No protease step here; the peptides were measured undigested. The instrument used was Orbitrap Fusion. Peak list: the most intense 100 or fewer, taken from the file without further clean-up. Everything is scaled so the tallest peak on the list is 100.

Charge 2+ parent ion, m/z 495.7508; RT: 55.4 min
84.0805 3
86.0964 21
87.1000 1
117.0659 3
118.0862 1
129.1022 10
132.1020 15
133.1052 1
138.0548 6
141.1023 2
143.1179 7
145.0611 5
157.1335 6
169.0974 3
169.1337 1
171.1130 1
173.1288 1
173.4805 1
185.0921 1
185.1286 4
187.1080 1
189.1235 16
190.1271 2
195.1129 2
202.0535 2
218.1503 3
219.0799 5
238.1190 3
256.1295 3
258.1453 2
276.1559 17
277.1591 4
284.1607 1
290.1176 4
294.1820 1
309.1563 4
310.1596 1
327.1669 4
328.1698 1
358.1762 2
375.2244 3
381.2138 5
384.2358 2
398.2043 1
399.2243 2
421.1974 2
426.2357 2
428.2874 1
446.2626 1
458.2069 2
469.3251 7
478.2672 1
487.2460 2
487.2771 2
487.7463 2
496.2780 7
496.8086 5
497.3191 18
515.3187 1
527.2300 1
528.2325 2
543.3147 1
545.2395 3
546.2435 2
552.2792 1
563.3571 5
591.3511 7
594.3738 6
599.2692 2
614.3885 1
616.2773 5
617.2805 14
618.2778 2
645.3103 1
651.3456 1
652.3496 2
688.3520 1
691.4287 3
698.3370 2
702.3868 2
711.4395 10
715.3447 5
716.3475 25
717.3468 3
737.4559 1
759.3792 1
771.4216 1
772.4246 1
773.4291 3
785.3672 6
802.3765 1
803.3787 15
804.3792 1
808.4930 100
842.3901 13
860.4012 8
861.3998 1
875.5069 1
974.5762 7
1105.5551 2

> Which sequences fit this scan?
  AM[+15.9949]APASAVSGL	99%

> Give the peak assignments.
86.10 immonium L/I
87.10 immonium L/I iso1
132.10 y1
133.11 y1 iso1
171.11 y2-H2O
189.12 y2
190.13 y2 iso1
219.08 b2
238.12 internal-PAS-H2O
256.13 internal-PAS
258.15 y3-H2O
276.16 y3
277.16 y3 iso1
290.12 b3
327.17 internal-APAS
328.17 internal-APAS iso1
375.22 y4
426.24 internal-PASAV
446.26 y5
458.21 b5
527.23 b6-H2O
545.24 b6
546.24 b6 iso1
552.28 b7-CH4SO
616.28 b7
651.35 b8-CH4SO
715.34 b8
802.38 b9

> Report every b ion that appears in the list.
b2, b3, b5, b6, b7, b8 and b9.

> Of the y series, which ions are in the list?
y1, y2, y3, y4 and y5.

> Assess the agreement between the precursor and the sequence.
By calculation the m/z is 495.7499, which means an error of +1.9 ppm.

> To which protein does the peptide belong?
Methionine synthase (MTR, Q99707), residues 1208 to 1218.